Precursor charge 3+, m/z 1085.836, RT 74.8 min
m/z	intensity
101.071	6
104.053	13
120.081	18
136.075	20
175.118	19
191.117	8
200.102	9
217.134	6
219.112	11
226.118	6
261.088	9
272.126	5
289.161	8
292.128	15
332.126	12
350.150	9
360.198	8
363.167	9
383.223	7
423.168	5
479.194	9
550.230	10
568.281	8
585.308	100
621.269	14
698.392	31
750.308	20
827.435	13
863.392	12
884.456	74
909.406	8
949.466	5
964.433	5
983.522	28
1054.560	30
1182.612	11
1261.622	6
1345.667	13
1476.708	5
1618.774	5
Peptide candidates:
#1 AFMEAAEITDEDNSIAAMYQAVGELPQANR | 99%
Mods: none
Calculated monoisotopic mass: 3254.4860 Da
Matched intensity: 93%
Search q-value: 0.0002
Protein: Rac GTPase-activating protein 1 (RACGAP1, Q9H0H5)
Order not fixed by the main ion series: A1-F2, D10-A17, P26-Q27
Marked peaks: 175.12 y1; 289.16 y2; 360.20 y3; 585.31 y5; 698.39 y6; 827.44 y7; 884.46 y8; 983.52 y9; 1054.56 y10; 1182.61 y11; 1345.67 y12; 1476.71 y13; 219.11 b2; 350.15 b3; 479.19 b4; 550.23 b5; 621.27 b6; 750.31 b7; 863.39 b8; 964.43 b9; 568.28 y5-NH3; 191.12 a2; 200.10 int. QA; 226.12 int. PQ; 261.09 int. ME; 292.13 int. YQ; 332.13 int. MEA; 363.17 int. YQA; 423.17 int. MYQ; 101.07 imm. Q; 104.05 imm. M; 120.08 imm. F; 136.08 imm. Y

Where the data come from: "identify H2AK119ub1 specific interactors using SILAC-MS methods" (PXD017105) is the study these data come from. Sample origin: Homo sapiens. Conditions of this sample: strain: HEK293T; material: nuclear extract pull-down; extract: mononucleosome pull-down, in-gel digest; bait: H2AK119ub1 mononucleosome and unmodified H2A mononucleosome mixed. Digest: trypsin. Recorded with HCD fragmentation (instrument: Q Exactive).